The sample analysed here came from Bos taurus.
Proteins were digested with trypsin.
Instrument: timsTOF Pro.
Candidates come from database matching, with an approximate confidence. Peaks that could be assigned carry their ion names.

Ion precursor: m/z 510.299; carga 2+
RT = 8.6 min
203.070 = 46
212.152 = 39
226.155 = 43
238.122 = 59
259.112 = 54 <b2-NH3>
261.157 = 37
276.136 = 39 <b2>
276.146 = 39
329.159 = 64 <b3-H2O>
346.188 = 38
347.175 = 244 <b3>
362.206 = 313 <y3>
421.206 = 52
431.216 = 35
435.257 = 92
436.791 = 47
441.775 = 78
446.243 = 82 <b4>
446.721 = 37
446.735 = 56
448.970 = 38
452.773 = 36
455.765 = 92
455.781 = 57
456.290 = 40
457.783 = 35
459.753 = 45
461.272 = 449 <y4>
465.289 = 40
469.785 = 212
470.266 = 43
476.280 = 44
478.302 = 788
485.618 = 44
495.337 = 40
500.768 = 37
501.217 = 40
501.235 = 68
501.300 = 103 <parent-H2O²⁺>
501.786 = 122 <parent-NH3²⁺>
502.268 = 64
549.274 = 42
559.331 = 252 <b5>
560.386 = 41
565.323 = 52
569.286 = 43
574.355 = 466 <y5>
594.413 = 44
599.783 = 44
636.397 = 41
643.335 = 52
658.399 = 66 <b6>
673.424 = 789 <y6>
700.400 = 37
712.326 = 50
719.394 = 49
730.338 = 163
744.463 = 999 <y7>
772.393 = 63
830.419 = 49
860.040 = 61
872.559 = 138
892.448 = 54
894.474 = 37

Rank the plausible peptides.
QFAVLVSQK
Confidence: 98%

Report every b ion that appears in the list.
b2, b3, b4, b5 and b6.